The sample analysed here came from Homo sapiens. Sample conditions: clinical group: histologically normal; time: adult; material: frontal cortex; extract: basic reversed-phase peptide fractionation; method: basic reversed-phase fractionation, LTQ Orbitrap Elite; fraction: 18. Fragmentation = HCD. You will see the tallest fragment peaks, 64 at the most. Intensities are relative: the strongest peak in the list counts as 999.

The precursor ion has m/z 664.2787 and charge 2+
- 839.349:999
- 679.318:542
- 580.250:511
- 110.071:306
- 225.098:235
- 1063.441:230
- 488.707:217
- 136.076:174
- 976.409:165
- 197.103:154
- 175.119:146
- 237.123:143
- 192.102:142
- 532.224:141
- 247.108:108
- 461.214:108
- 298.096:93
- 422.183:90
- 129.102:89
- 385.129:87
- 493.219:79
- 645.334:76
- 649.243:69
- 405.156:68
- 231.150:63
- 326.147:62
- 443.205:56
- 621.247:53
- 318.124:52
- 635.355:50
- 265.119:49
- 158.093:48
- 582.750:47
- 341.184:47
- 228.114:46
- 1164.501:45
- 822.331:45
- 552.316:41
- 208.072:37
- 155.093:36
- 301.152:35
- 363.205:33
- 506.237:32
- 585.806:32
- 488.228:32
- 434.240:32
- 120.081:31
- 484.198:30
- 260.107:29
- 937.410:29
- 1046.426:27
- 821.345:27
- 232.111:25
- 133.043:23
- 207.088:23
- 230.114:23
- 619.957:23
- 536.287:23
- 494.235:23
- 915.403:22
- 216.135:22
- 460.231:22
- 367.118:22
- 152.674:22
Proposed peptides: {"YTSHC[Carbamidomethyl]VSASC[Carbamidomethyl]R": "very high"}
Mods: carbamidomethylation on C5 and carbamidomethylation on C10 | Molecular formula: C52H82N18O19S2 | Monoisotopic mass: 1326.5445 Da | Matched intensity: 80% | Neutral mass: 1326.543 Da
Fragment annotation: imm(H) 110.07, imm(C(cam)) 133.04, imm(Y) 136.08, y1-NH3 158.09, y1 175.12, internal SH-CO 197.10, internal SH-H2O 207.09, internal SH 225.10, internal C[Carbamidomethyl]V-CO 232.11, a2 237.12, b2-H2O 247.11, internal C[Carbamidomethyl]V 260.11, b2 265.12, internal HC[Carbamidomethyl] 298.10, y2-NH3 318.12, internal TSH 326.15, internal SHC[Carbamidomethyl]-H2O 367.12, internal SHC[Carbamidomethyl] 385.13, y3-NH3 405.16, y3 422.18, internal SHC[Carbamidomethyl]V 484.20, y8++ 488.71, y4 493.22, y9++ 532.22, y5 580.25, y10++ 582.75, a5 621.25, b5 649.24, y6 679.32, y7-H2O 821.35, y7-NH3 822.33, y7 839.35, y8 976.41, y9 1063.44